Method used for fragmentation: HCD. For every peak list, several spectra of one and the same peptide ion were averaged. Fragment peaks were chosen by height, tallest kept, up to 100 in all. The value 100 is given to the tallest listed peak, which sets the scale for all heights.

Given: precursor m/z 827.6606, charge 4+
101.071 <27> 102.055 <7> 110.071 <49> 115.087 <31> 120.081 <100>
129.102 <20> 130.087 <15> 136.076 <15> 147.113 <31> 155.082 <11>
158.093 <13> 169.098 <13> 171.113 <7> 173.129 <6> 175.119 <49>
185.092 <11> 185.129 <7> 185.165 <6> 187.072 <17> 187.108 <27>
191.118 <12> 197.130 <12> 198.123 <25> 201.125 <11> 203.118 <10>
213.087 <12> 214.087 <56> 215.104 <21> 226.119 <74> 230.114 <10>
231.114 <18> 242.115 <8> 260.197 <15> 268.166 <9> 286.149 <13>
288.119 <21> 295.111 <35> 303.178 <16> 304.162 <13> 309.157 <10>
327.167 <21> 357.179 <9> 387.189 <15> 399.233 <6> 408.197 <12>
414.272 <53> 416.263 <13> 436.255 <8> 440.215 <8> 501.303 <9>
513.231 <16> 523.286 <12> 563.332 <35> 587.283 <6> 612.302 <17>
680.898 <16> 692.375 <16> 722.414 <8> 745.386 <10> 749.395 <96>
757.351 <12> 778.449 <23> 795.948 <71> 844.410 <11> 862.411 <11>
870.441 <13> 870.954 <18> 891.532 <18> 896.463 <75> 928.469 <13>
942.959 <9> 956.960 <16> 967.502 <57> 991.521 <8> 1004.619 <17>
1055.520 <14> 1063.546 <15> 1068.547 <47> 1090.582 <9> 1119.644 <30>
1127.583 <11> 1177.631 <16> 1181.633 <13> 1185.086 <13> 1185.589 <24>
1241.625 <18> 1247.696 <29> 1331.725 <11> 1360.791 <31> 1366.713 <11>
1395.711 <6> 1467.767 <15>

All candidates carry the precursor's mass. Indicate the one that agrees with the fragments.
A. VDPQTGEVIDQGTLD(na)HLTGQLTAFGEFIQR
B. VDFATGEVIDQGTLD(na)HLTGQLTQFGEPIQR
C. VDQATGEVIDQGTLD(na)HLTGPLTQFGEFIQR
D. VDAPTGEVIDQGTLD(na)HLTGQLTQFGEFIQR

Final answer: A, VDPQTGEVIDQGTLD(na)HLTGQLTAFGEFIQR. b and y ions matched to peaks: 17 for A, 4 for B, 8 for C and 12 for D.

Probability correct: 99%
Peaks accounted for: 120.081 (F immonium), 749.395 (y6), 896.463 (y7), 967.502 (y8), 175.119 (y1), 110.071 (H immonium), 1068.547 (y9), 563.332 (y4), 101.071 (Q immonium), 187.108 (a2), 1185.589 (y21²⁺ M+1), 288.119 (internal TGE), 327.167 (internal PQT), 215.104 (b2), 1241.625 (y22²⁺), 612.302 (internal PQTGEV), 513.231 (internal PQTGE), 692.375 (y5), 303.178 (y2), 1063.546 (y19²⁺), 387.189 (internal TGEV), 1467.767 (y13), 1181.633 (y10), 158.093 (y1-NH3), 416.263 (y3), 1185.086 (y21²⁺), 286.149 (y2-NH3), 1366.713 (y12), 309.157 (internal PQT-H2O), 357.179 (internal IDQ), 440.215 (b4), 102.055 (E immonium), 399.233 (y3-NH3)